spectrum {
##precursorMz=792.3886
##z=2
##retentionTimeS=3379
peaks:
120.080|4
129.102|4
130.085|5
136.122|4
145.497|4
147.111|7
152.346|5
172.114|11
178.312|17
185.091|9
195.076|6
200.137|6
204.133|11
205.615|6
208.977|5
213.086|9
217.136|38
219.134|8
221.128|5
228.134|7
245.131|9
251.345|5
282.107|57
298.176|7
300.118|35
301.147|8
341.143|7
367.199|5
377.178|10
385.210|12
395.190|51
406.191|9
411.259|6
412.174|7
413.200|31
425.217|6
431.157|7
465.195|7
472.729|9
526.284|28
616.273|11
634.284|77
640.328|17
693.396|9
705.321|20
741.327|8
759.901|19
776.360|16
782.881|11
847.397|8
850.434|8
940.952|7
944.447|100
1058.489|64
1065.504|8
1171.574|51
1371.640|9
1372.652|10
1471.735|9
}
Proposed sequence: DPSIINPAAAPMSN(+0.98)GK - 0.95
Order taken from the database: D1-P2, P11-M12, S13-N14
Peak labels:
y1: 147.111
y2: 204.133
y4: 406.191
y6: 634.284
y7: 705.321
y8: 776.360
y9: 847.397
y10: 944.447
y10^2: 472.729
y11: 1058.489
y12: 1171.574
b2: 213.086
b3: 300.118
b4: 413.200
b5: 526.284
b6: 640.328
y1-H2O: 129.102
y1-NH3: 130.085
y3-H2O: 301.147
y6-H2O: 616.273
b2-H2O: 195.076
b3-H2O: 282.107
b4-H2O: 395.190
a2: 185.091
internal-IN-CO: 200.137
internal-IN: 228.134
internal-PSI: 298.176
internal-PSII: 411.259
internal-PMSN(+0.98): 431.157

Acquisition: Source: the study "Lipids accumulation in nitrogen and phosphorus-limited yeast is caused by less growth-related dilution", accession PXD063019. The study covers Yarrowia lipolytica and Rhodotorula toruloides. Sample conditions: strain: IFO0880; material: cells; method: label-free data-dependent acquisition, Orbitrap Fusion Lumos. The protease used was trypsin. Fragmented by HCD.